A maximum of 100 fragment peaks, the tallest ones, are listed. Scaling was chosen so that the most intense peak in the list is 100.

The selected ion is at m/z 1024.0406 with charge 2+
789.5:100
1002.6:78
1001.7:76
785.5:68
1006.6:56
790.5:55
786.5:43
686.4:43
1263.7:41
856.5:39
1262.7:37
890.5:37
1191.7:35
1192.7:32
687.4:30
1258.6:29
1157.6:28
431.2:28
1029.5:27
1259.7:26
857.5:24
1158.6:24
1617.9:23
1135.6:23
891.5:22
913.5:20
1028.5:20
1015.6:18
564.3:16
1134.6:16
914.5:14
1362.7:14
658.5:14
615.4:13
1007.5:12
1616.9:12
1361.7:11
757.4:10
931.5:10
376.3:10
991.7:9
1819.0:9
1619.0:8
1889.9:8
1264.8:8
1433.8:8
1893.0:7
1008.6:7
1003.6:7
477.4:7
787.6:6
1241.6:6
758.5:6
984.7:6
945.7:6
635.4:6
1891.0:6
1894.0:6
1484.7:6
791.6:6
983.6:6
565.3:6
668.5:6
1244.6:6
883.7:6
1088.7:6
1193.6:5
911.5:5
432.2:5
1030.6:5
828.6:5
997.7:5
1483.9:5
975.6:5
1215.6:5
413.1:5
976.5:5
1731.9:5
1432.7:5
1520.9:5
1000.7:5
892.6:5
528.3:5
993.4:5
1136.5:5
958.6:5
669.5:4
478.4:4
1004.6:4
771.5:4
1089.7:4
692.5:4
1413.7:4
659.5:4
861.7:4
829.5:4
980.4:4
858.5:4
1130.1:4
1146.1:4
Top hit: (+229.16)-SNPSAVAGN(+0.98)ETPGASTK(+229.16), confident
Modified residues: a TMT 6/10/11-plex tag on the N-terminus, deamidation on N9 and a TMT 6/10/11-plex tag on K17
Share of listed intensity explained: 58%
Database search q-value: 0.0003
Peak assignments: [(376.3, "y1"), (477.4, "y2"), (564.3, "y3"), (635.4, "y4"), (692.5, "y5"), (789.5, "y6"), (890.5, "y7"), (1134.6, "y9"), (1191.7, "y10"), (1262.7, "y11"), (1361.7, "y12"), (1432.7, "y13"), (1616.9, "y15"), (431.2, "b2"), (528.3, "b3"), (615.4, "b4"), (686.4, "b5"), (785.5, "b6"), (856.5, "b7"), (913.5, "b8"), (1028.5, "b9"), (1157.6, "b10"), (1258.6, "b11"), (1483.9, "b14"), (771.5, "y6-H2O"), (1244.6, "y11-H2O"), (668.5, "b5-H2O"), (1241.6, "b11-NH3"), (658.5, "a5"), (757.4, "a6"), (828.6, "a7"), (432.2, "b2 13C"), (565.3, "y3 13C"), (786.5, "b6 13C"), (790.5, "y6 13C"), (857.5, "b7 13C"), (891.5, "y7 13C"), (914.5, "b8 13C"), (1158.6, "b10 13C"), (1192.7, "y10 13C"), (1259.7, "b11 13C"), (1484.7, "b14 13C")]

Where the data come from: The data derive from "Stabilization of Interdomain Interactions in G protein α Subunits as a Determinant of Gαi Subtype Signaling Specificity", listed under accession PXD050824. Species of origin: Homo sapiens. enzyme=trypsin. Setup: Orbitrap Fusion, CID. Fragment tolerance: 0.5 m/z.